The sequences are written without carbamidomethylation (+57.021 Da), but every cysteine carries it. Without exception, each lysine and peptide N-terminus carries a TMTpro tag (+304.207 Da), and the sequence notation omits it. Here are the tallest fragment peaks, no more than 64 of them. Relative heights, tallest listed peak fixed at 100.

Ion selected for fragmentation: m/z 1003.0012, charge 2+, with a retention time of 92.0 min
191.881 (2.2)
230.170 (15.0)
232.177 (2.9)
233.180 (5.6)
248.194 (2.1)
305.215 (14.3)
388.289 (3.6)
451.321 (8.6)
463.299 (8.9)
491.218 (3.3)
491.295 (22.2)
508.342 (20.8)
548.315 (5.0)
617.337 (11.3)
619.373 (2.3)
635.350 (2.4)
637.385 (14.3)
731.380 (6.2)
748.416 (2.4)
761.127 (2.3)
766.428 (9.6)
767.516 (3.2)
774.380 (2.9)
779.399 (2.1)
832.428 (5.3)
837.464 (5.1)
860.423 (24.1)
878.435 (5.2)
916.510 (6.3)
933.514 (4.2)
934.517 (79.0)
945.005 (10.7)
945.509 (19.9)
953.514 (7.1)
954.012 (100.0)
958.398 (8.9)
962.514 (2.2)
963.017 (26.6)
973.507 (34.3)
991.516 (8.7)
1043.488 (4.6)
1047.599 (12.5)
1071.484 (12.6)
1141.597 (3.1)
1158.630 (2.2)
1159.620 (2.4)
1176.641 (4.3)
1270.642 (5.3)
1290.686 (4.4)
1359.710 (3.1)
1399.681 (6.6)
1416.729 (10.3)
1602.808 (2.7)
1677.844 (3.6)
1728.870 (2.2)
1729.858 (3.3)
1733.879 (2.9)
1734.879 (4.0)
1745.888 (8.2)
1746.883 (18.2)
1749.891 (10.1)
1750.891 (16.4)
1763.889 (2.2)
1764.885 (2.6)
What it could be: {"WGS[Phospho]NELPAEEGK": "99%"}
Modifications: phosphorylation on S3 | Chemical formula: C73[13C]14H136N17[15N]4O30P | Monoisotopic mass: 2003.9851 Da | Intensity explained: 68% | Source protein: Sarcoplasmic/endoplasmic reticulum calcium ATPase 2 (Atp2a2, O55143)
Ions assigned: y1 +K 451.321 | y2 +G 508.342 | y3 +E 637.385 | y4 +E 766.428 | y5 +A 837.464 | y6 +P 934.517 | y7 +L 1047.599 | y8 +E 1176.641 | y9 +N 1290.686 | b1 +W 491.295 | b2 +G 548.315 | b5 +S[Phospho]NE 958.398 | b6 +L 1071.484 | y3-H2O 619.373 | y4-H2O 748.416 | y6-H2O 916.510 | y8-H2O 1158.630 | y8-NH3 1159.620 | y10-H3PO4 1359.710 | y11-H3PO4 1416.729 | b3-H3PO4 617.337 | b4-H3PO4 731.380 | b5-H3PO4 860.423 | b6-H3PO4 973.507 | b8-H3PO4 1141.597 | b9-H3PO4 1270.642 | b10-H3PO4 1399.681 | a1 463.299 | a6 1043.488 | prec-H3PO4²⁺ 954.012 | tag ion 305.215

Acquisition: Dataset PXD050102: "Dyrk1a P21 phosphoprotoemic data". The material is from Mus musculus. Sample details: material: whole brain; time: postnatal day 21; extract: phosphopeptide immunoaffinity enrichment. The digesting enzyme was trypsin. Spectra from Orbitrap Fusion, fragmentation method HCD.